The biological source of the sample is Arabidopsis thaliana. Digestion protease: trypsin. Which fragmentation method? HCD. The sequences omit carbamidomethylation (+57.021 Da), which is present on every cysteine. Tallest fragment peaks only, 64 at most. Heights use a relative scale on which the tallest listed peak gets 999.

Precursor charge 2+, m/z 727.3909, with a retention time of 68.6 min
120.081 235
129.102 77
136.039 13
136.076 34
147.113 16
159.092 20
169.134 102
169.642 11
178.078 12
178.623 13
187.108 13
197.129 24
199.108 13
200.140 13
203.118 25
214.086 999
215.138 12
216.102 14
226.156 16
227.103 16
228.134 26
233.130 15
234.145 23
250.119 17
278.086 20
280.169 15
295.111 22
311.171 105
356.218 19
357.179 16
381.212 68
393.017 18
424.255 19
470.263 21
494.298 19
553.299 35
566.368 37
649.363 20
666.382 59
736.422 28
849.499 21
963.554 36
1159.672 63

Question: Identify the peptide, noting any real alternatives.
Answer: FM[Oxidation]PVNLELIFSK - almost certain

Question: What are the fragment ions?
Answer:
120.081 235 Imm-F
129.102 77 y1-18
136.039 13 unknown
136.076 34 unknown
147.113 16 y1
159.092 20 unknown
169.134 102 unknown
169.642 11 unknown
178.078 12 unknown
178.623 13 unknown
187.108 13 unknown
197.129 24 unknown
199.108 13 unknown
200.140 13 unknown
203.118 25 unknown
214.086 999 unknown
215.138 12 unknown
216.102 14 unknown
226.156 16 unknown
227.103 16 unknown
228.134 26 unknown
233.130 15 unknown
234.145 23 y2
250.119 17 unknown
278.086 20 unknown
280.169 15 unknown
295.111 22 b2
311.171 105 int PVN
356.218 19 int LEL
357.179 16 int NLE
381.212 68 y3
393.017 18 unknown
424.255 19 int PVNL
470.263 21 int NLEL
494.298 19 y4
553.299 35 int PVNLE
566.368 37 unknown
649.363 20 unknown
666.382 59 int PVNLEL
736.422 28 y6
849.499 21 y7
963.554 36 y8
1159.672 63 y10

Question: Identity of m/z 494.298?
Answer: Assignment for m/z 494.298: y4, i.e. the last 4 residues (IFSK), charge 1+.

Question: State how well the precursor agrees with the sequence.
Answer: Calculated m/z: 727.3916; error: -1.0 ppm.

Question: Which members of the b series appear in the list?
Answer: b2.

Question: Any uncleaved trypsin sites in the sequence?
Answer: No, none.